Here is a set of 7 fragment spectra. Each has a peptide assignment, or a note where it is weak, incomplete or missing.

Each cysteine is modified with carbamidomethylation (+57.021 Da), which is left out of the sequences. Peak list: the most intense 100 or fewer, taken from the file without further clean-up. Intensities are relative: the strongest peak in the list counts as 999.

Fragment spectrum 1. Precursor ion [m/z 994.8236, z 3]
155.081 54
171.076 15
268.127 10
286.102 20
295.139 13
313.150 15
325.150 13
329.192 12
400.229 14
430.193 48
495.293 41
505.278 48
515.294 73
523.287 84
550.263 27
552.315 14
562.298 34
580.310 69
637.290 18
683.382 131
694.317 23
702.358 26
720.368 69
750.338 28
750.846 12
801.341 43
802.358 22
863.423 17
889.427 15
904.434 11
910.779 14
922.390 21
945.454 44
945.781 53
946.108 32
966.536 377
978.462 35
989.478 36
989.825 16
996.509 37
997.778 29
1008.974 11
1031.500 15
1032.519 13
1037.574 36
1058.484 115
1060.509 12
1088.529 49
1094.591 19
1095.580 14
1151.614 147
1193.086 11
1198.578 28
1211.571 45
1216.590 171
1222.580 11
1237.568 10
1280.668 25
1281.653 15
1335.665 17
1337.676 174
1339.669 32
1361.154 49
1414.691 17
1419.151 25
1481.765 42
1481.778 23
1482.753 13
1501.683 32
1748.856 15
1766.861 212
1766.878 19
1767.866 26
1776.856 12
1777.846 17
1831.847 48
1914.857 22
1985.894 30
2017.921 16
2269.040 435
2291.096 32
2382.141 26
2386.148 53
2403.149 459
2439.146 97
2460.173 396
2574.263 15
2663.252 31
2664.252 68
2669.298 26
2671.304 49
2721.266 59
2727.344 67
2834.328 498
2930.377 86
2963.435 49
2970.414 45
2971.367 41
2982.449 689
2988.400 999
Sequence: no confident match

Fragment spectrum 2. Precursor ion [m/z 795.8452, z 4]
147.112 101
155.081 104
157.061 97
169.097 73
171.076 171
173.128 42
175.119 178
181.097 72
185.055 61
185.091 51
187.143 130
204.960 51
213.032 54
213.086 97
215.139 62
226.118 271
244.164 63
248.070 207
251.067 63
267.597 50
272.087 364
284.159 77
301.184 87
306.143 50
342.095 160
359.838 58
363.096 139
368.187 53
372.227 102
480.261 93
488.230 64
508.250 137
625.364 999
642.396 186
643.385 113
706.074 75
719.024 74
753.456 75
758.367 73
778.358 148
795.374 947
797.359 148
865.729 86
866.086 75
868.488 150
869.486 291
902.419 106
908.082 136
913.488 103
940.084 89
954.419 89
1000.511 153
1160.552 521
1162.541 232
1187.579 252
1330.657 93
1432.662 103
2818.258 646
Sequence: SCDPQGAVRDDCEQMTGLCSCKPGVAGPK
ID confidence: 0.90
Not ruled out: none close
Formula: C125H206N40O47S5 | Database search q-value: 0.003 | Termini: one end was not made by the enzyme | Residues whose order the peaks leave open: S1-C2, P4-T16, G17-L18, P23-V25
Interpreted peaks: y_1 147.112; internal PG 155.081; internal DP-CO 185.091; internal DP 213.086; internal PQ 226.118; y_2 244.164; b_2 248.070; y_3-NH3 284.159; y_3 301.184; b_3 363.096; y_4 372.227; y_7 625.364; y_8 753.456; y_9 913.488; y_26+++ 940.084; b_9-NH3 954.419; y_10 1000.511; y_11 1160.552; y_13 1330.657; y_26 2818.258

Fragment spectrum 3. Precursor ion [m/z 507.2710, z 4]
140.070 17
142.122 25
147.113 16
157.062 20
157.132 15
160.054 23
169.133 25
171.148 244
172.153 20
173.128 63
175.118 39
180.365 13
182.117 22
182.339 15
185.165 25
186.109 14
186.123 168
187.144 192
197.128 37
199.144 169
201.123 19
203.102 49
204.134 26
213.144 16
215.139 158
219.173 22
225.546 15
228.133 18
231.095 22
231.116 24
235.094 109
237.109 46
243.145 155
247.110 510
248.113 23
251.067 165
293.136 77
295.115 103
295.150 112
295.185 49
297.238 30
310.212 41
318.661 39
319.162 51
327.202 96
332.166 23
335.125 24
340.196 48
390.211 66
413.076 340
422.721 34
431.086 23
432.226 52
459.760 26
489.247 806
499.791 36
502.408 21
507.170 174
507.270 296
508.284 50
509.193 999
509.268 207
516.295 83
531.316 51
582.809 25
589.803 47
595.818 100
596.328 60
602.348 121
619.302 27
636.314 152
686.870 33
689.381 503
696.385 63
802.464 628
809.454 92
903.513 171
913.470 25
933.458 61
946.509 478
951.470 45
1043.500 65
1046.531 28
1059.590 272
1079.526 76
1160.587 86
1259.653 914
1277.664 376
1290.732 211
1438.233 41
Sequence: VVQGKEPAHLMSLFGGKPM
ID confidence: 0.99
Not ruled out: none close
Formula: C91H148N24O24S2 | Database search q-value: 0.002 | Termini: one end was not made by the enzyme | Residues whose order the peaks leave open: G4-A8, G16-K17, P18-M19
Interpreted peaks: a_2 171.148; a_2 isotope 172.153; internal SL-CO 173.128; internal GK 186.123; b_2 199.144; internal SL 201.123; internal VQ 228.133; internal GGK 243.145; y_2 247.110; y_2 isotope 248.113; y_6++ 318.661; b_3 327.202; internal GGKP 340.196; internal FGGK 390.211; y_4 432.226; y_5 489.247; p++++ 507.270; b_11++ 595.818; y_6 636.314; b_13-H2O++ 686.870; b_8 809.454; b_9 946.509; b_10 1059.590; b_12-H2O 1259.653; b_12 1277.664

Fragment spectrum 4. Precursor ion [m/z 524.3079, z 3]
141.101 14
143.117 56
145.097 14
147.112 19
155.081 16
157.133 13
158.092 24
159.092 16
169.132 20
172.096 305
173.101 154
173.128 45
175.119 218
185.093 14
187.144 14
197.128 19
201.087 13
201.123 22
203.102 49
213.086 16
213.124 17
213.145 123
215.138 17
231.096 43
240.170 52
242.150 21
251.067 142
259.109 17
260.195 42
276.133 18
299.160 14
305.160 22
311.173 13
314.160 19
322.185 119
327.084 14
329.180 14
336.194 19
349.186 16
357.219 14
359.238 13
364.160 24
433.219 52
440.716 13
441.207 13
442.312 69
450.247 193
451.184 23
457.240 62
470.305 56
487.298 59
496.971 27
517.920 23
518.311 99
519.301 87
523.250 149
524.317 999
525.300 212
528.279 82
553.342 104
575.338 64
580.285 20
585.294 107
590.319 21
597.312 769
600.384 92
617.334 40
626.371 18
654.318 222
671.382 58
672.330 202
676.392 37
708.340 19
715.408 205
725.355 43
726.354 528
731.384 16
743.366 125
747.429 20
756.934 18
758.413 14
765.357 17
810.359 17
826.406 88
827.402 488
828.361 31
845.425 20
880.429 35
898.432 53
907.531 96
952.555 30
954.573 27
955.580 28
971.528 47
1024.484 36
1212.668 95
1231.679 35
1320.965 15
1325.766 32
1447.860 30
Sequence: RVTIM[Oxidation]PK[Methyl]DIQLAR
ID confidence: 0.85
Not ruled out: none of these, probability 0.15
Formula: C68H123N21O19S | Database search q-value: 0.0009 | Residues whose order the peaks leave open: R1-T3, P6-K7
Interpreted peaks: y_1-NH3 158.092; y_1 175.119; b_6-NH3++ 349.186; b_3 357.219; y_3 359.238; a_4 442.312; b_4 470.305; y_4 487.298; p-H2O+++ 518.311; b_5-CH4SO 553.342; y_5 600.384; b_5 617.334; y_6 715.408; b_8-CH4SO 907.531; y_8 954.573; y_8 isotope 955.580; b_8 971.528; b_10 1212.668; b_11 1325.766

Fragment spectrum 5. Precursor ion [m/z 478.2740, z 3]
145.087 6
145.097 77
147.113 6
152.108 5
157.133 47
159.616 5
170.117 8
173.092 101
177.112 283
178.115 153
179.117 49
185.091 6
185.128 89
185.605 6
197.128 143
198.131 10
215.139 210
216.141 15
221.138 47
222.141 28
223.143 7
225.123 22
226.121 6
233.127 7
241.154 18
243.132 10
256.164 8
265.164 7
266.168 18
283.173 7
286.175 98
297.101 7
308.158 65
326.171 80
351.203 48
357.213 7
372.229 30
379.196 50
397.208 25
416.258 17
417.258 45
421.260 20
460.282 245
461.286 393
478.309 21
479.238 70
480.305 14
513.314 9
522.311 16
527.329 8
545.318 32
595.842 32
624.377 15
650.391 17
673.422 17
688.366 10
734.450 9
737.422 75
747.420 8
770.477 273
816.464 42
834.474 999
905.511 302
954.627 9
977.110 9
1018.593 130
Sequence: EITALAPSTM[Oxidation]K[Methyl]IK
ID confidence: 0.80
Not ruled out: EITALAPSTM[Oxidation]KIK[Methyl], probability 0.05; none of these, probability 0.15
The doubt is over which residue is modified.
Interpreted peaks (first sequence): internal TA-CO 145.097; y_1 147.113; internal AL-CO 157.133; internal TA 173.092; internal PS 185.091; internal AL 185.128; a_2 215.139; a_2 isotope 216.141; b_2-H2O 225.123; b_2 243.132; internal ALA 256.164; internal ITA 286.175; b_3-H2O 326.171; internal TALA 357.213; b_4-H2O 397.208; y_10++ 545.318; y_11++ 595.842; y_5 650.391; y_6-CH4SO 673.422; internal PSTM[Oxidation]K[Methyl]I 688.366; y_6 737.422; y_7-CH4SO 770.477; y_7-H2O 816.464; y_7 834.474; y_8 905.511; y_9 1018.593

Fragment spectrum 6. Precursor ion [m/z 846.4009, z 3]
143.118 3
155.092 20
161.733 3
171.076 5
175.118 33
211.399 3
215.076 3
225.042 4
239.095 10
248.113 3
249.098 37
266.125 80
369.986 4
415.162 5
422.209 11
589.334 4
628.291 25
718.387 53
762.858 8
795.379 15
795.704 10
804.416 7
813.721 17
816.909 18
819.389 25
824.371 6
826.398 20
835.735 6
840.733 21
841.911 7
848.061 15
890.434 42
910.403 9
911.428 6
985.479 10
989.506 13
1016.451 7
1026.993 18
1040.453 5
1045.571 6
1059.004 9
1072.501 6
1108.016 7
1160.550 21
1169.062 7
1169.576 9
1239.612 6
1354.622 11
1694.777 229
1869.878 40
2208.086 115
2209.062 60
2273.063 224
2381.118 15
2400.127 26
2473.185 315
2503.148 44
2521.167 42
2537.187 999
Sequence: HQGVM[Oxidation]VGMGQK[Methyl]DSYVGDEAQSKR
ID confidence: 0.30
Not ruled out: HQGVMVGM[Oxidation]GQK[Methyl]DSYVGDEAQSKR, probability 0.05; none of these, probability 0.65
The doubt is over which residue is modified.
Interpreted peaks (first sequence): y_1 175.118; b_2-H2O 248.113; b_2-NH3 249.098; b_2 266.125; b_4 422.209; y_6 718.387; p-NH3+++ 840.733; y_8 890.434; b_17++ 910.403; y_9 989.506; y_20++ 1108.016; y_12 1354.622; y_17 1869.878; y_22 2400.127; p 2537.187

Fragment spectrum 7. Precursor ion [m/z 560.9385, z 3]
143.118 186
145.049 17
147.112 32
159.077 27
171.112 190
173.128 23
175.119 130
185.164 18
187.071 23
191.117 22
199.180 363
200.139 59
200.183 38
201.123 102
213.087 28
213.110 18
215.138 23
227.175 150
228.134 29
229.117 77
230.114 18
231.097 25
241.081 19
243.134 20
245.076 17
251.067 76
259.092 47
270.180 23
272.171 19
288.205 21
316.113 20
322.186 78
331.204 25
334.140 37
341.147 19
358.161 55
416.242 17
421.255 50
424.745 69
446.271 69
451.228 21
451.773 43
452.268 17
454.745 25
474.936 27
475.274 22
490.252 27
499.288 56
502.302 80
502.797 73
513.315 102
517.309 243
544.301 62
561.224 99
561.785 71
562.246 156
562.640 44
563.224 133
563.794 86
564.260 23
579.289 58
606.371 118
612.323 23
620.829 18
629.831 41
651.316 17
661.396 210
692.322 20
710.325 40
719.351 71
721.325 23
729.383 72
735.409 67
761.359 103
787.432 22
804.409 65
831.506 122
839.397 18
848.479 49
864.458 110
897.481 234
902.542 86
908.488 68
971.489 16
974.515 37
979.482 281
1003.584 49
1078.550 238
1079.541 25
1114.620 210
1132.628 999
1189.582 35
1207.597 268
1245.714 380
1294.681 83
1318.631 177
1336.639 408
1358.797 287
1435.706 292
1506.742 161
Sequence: DAK[Methyl]GISQEQMQEFR
ID confidence: 0.35
Not ruled out: none of these, probability 0.65
Interpreted peaks: a_2 159.077; y_1 175.119; b_2 187.071; y_2 322.186; y_3 451.228; b_5 499.288; y_4 579.289; y_5-H2O 692.322; y_5 710.325; b_9 971.489

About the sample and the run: Source organism: Homo sapiens. The digesting enzyme was trypsin. The instrument in this experiment was Q Exactive.